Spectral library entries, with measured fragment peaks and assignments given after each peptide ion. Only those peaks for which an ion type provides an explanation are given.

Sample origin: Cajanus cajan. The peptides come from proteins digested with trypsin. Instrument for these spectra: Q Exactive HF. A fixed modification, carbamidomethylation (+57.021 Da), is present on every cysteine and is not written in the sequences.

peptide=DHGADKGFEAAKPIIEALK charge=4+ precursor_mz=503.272
130.086 / 100% = y1-NH3
147.113 / 49% = y1
225.098 / 23% = a2
235.083 / 10% = b2-H2O
242.186 / 12% = y2-H2O
253.093 / 97% = b2
260.197 / 74% = y2
310.114 / 13% = b3
314.171 / 25% = internal IEA
324.228 / 9% = internal PII
331.234 / 20% = y3
381.151 / 13% = b4
392.252 / 21% = y7++
427.255 / 9% = internal IIEA
453.269 / 11% = internal PIIE
460.278 / 24% = y4
496.178 / 19% = b5
524.309 / 20% = internal PIIEA
573.361 / 52% = y5
686.442 / 27% = y6
783.497 / 63% = y7
1099.478 / 14% = b11
Confidence: high, 99%

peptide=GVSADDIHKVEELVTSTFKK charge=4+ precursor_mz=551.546
130.087 / 9% = y1-NH3
131.081 / 60% = internal SA-CO
147.113 / 30% = y1
157.097 / 23% = b2
159.076 / 43% = internal SA
201.123 / 9% = internal VT
266.162 / 11% = internal HK
274.104 / 13% = internal SAD
275.208 / 13% = y2
276.170 / 31% = internal FK
389.130 / 8% = internal SADD
422.276 / 11% = y3
523.322 / 12% = y4
610.356 / 26% = y5
704.905 / 11% = y12++
711.403 / 100% = y6
773.437 / 23% = y13++
810.473 / 43% = y7
923.557 / 9% = y8
1181.646 / 9% = y10
1280.708 / 10% = y11
Confidence: high, 99%

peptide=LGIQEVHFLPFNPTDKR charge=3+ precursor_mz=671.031
143.118 / 12% = a2
171.113 / 14% = b2
175.119 / 36% = y1
217.133 / 19% = internal PF-CO
237.135 / 4% = internal VH
242.150 / 9% = internal IQ
245.129 / 13% = internal PF
258.109 / 5% = internal QE
285.135 / 15% = internal HF
299.171 / 5% = internal GIQ
303.214 / 96% = y2
308.674 / 15% = y5++
359.172 / 16% = internal PFN
366.177 / 8% = internal EVH
380.207 / 12% = b7-H2O++
384.202 / 11% = internal VHF
389.216 / 13% = b7++
398.218 / 4% = internal HFL
428.214 / 4% = internal GIQE
462.750 / 11% = b8++
513.247 / 5% = internal EVHF
519.289 / 11% = y4
599.318 / 4% = y5-NH3
616.341 / 63% = y5
686.361 / 4% = y11++
713.359 / 10% = y6-NH3
730.384 / 37% = y6
777.423 / 19% = b7
855.935 / 8% = y14-NH3++
864.450 / 4% = y14++
877.456 / 20% = y7
896.499 / 11% = a8
907.474 / 8% = b8-NH3
924.494 / 39% = b8
949.495 / 4% = y16++
957.478 / 16% = y8-NH3
974.505 / 100% = y8
1037.579 / 26% = b9
1070.563 / 4% = y9-NH3
1087.590 / 28% = y9
1217.624 / 4% = y10-NH3
1234.660 / 24% = y10
1371.709 / 9% = y11
1372.719 / 10% = y11 13C
Confidence: high, 99%